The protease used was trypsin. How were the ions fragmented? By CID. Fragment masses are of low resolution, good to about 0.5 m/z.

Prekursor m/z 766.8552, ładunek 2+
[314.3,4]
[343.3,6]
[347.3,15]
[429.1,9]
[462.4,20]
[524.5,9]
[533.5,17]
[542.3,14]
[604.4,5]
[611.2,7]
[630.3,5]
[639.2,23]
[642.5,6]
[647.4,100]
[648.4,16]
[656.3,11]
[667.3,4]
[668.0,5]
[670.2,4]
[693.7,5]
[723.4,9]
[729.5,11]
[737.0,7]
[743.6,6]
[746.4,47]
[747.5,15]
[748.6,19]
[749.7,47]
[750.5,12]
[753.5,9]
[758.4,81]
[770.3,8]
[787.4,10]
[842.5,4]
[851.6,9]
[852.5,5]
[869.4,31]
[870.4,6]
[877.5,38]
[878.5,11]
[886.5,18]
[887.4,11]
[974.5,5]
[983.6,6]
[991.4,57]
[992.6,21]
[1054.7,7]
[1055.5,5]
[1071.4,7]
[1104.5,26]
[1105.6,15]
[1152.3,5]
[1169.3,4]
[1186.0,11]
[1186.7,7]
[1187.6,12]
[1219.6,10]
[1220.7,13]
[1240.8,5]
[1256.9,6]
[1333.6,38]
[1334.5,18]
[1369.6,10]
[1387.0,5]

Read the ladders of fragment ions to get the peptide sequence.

Precursor m/z 766.8552 at 2+ works out to 1531.696 Da neutral mass.

y series, read from the C-terminus, beginning at water plus a proton (19.018):
y ion 347.3: +328.3 = a gap that this step does not resolve
y ion 462.4: +115.1 = D
y ion 533.5: +71.1 = A
y ion 647.4: +113.9 = N
y ion 746.4: +99.0 = V
y ion 877.5: +131.1 = M
y ion 991.4: +113.9 = N
y ion 1104.5: +113.1 = L/I
y ion 1219.6: +115.1 = D
y ion 1333.6: +114.0 = N
From the last y ion up to MH+: 199.1 = possibly A + K/Q (order not shown)

b ladder (N-terminus first), start = proton (1.007):
b ion 314.3: +313.3 = a gap that this step does not resolve
b ion 429.1: +114.8 = D
b ion 542.3: +113.2 = L/I
b ion 656.3: +114.0 = N
b ion 787.4: +131.1 = M
b ion 886.5: +99.1 = V
b ion 1071.4: +184.9 = possibly A + N, or G + K/Q (order not shown)
b ion 1186.7: +115.3 = D
From: last b ion; to: whole peptide (MH+ - H2O); difference: 328.0 = a gap that this step does not resolve

Sequence with mass gaps: (199.1 Da)NDLNMVNAD(328.3 Da). L stands for leucine or isoleucine, which have the same mass.

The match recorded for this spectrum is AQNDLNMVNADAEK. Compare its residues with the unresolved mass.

199.1 Da is AQ, whose residues add up to 199.096.
328.3 Da is AEK, whose residues add up to 328.175.
Calculated mass 1531.694 Da; observed 1531.696 Da.

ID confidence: almost certain
Annotated peaks: {"b3": 314.3, "y3": 347.3, "b4": 429.1, "y4": 462.4, "b5-H2O": 524.5, "y5": 533.5, "b5": 542.3, "y6-NH3": 630.3, "b6-NH3": 639.2, "y6": 647.4, "y6 M+1": 648.4, "b6": 656.3, "y12++": 667.3, "y7-NH3": 729.5, "y7": 746.4, "y7 M+1": 747.5, "b7-NH3": 770.3, "b7": 787.4, "b8-NH3": 869.4, "b8-NH3 M+1": 870.4, "y8": 877.5, "y8 M+1": 878.5, "b8": 886.5, "b8 M+1": 887.4, "y9-NH3": 974.5, "b9-NH3": 983.6, "y9": 991.4, "y9 M+1": 992.6, "b10-NH3": 1054.7, "b10-NH3 M+1": 1055.5, "b10": 1071.4, "y10": 1104.5, "y10 M+1": 1105.6, "b11": 1186.7, "y11": 1219.6, "y12": 1333.6, "y12 M+1": 1334.5, "b13-NH3": 1369.6}